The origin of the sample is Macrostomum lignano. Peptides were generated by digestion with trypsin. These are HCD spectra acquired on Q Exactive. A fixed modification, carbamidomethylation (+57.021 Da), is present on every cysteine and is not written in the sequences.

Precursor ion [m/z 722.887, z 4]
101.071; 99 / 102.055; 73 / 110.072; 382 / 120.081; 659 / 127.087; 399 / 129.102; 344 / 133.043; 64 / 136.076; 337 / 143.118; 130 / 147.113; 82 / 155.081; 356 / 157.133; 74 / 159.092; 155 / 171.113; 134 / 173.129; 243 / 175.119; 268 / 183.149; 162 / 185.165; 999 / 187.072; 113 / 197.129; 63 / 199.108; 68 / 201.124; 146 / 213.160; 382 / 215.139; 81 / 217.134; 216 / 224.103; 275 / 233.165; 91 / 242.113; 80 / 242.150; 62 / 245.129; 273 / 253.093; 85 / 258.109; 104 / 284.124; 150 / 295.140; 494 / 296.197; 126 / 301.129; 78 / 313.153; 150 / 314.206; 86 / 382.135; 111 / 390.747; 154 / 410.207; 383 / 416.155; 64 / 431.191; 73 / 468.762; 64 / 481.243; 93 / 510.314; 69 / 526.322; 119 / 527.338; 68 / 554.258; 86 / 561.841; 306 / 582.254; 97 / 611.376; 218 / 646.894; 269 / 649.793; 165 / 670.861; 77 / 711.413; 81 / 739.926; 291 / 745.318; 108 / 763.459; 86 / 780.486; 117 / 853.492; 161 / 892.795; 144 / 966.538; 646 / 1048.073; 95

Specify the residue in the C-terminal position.
R = arginine.

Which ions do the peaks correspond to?
y1 (175.119), y4 (527.338), y7 (780.486), y7(2+) (390.747), y10(2+) (526.322), y11(2+) (561.841), y12(2+) (611.376), y13(2+) (646.894), y14(2+) (711.413), y15(2+) (739.926), y18(2+) (853.492), y20(2+) (966.538), y21(2+) (1048.073), y26(3+) (892.795), b2 (213.160), b3 (314.206), y4-NH3 (510.314), y7-NH3 (763.459), b3-H2O (296.197), a2 (185.165), int. PG-CO (127.087), int. GL-CO (143.118), int. PG (155.081), int. GL (171.113), int. TV-CO (173.129), int. EG (187.072), int. VP (197.129), int. TV (201.124), int. LT (215.139), int. AVA (242.150), int. DH (253.093), int. GEA (258.109), int. PEG (284.124), int. HY (301.129), int. EDH (382.135), int. DHY (416.155), immonium E (102.055), immonium H (110.072), immonium Y (136.076)

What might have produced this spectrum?
VLTVEDHYPEGGLGEAVAASLPGVPVRR
ID confidence: 0.99
Lower-ranked matches: nothing close

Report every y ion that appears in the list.
y1, y4, y7, y10, y11, y12, y13, y14, y15, y18, y20, y21 and y26.